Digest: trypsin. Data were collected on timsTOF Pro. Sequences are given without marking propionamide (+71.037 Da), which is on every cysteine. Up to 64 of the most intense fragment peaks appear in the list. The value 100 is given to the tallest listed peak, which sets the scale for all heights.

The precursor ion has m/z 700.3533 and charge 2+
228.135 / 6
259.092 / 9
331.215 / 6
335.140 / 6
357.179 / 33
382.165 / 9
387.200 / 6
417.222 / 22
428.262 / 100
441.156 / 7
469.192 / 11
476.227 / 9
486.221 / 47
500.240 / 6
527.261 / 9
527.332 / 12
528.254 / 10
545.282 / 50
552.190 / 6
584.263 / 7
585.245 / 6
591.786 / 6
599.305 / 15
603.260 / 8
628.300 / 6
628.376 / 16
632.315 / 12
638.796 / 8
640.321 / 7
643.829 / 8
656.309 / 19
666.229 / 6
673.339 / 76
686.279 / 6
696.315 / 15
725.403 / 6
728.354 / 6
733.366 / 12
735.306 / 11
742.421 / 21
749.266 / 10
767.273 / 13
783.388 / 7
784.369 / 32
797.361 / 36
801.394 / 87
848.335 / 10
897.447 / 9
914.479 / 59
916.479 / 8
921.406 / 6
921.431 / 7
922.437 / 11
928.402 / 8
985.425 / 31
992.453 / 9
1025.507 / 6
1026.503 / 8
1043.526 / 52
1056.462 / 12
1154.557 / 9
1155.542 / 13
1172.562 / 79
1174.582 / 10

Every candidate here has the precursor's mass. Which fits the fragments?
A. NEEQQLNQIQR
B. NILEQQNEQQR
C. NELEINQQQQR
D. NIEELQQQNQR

The answer is NIEELQQQNQR, option D.

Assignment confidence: high
What each peak is: b2 228.135 | internal EE 259.092 | b3 357.179 | y3 417.222 | b4-NH3 469.192 | b4 486.221 | internal EELQ 500.240 | y4-NH3 528.254 | y4 545.282 | b5 599.305 | y5-NH3 656.309 | y5 673.339 | y6-NH3 784.369 | y6 801.394 | y7-NH3 897.447 | y7 914.479 | y8-H2O 1025.507 | y8-NH3 1026.503 | y8 1043.526 | y9-H2O 1154.557 | y9-NH3 1155.542 | y9 1172.562
Likely also present: GASQAGMTGYGM[Oxidation]PR [z=2] - y4 476.227 | b7 603.260 | y6 696.315 | y7 797.361 | y8 928.402 | y9 985.425 | y10 1056.462